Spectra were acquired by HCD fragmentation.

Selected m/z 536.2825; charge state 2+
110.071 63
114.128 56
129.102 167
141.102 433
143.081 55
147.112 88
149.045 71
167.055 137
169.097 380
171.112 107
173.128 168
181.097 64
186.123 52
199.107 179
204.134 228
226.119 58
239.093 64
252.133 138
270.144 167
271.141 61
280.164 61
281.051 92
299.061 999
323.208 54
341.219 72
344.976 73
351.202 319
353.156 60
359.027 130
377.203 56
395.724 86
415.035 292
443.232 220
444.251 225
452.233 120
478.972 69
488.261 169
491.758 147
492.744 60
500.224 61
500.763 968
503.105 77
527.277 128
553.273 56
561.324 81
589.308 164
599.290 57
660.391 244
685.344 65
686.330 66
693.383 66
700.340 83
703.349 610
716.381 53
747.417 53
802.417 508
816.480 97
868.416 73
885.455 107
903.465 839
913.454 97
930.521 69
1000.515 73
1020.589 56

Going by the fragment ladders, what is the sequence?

Precursor neutral mass is 1070.550 Da (m/z 536.2825, charge state 2+).

The y ions, taken from the C-terminus, build up from water plus a proton (19.018):
y1 147.112: +128.094 = K
y2 204.134: +57.022 = G
y3 351.202: +147.068 = F
y4 488.261: +137.059 = H
y5 589.308: +101.047 = T
y6 703.349: +114.041 = N
y7 802.417: +99.068 = V
y8 903.465: +101.048 = T
y9 1000.515: +97.050 = P
Remainder from the last y ion to MH+: 71.04 = A

In the b series, reading runs from the N-terminus and begins at a proton (1.007):
b2 169.097: +168.090 = maybe A + P; order not shown
b3 270.144: +101.047 = T

The peptide assignment is APTVNTHFGK, for which the calculated mass is 1070.551 Da.

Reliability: secure
Peak annotations: 500.763 (y9++); 903.465 (y8); 703.349 (y6); 802.417 (y7); 141.102 (a2); 169.097 (b2); 351.202 (y3); 204.134 (y2); 443.232 (y8-H2O++); 199.107 (int PT); 488.261 (y4); 129.102 (y1-H2O); 270.144 (b3); 589.308 (y5); 491.758 (y9-H2O++); 252.133 (b3-H2O); 527.277 (precursor-H2O++); 452.233 (y8++); 171.112 (int PT-CO); 885.455 (y8-H2O); 147.112 (y1); 1000.515 (y9); 686.330 (y6-NH3); 685.344 (y6-H2O); 181.097 (int PT-H2O); 110.071 (imm(H)); 500.224 (int NTHF); 353.156 (int NTH); 186.123 (y2-H2O)